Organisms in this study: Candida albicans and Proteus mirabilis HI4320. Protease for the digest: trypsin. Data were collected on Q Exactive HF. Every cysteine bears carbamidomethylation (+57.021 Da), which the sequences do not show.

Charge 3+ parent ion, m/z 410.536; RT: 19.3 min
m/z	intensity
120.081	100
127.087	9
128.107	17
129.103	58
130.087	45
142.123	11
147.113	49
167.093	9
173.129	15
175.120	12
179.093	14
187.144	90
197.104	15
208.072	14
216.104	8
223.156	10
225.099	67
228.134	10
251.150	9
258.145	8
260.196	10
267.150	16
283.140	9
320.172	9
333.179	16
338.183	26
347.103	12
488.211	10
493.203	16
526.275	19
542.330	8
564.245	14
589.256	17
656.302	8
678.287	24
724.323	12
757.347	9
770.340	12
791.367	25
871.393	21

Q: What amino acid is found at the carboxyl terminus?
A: Lysine, written K.

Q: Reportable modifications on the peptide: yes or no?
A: No modifications to list.

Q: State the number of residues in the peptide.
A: Number of residues: 11.

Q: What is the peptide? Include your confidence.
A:
1. TLSHLNACGEK (prob. 0.99)

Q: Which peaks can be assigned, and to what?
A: 147.113 -> y1, 333.179 -> y3, 167.093 -> y3 2+, 493.203 -> y4, 564.245 -> y5, 678.287 -> y6, 791.367 -> y7, 129.103 -> y1-H2O, 130.087 -> y1-NH3, 258.145 -> y2-H2O, 187.144 -> a2, 320.172 -> int. LSH-H2O, 338.183 -> int. LSH, 347.103 -> int. CGE

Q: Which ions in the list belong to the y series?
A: y1, y3, y4, y5, y6 and y7.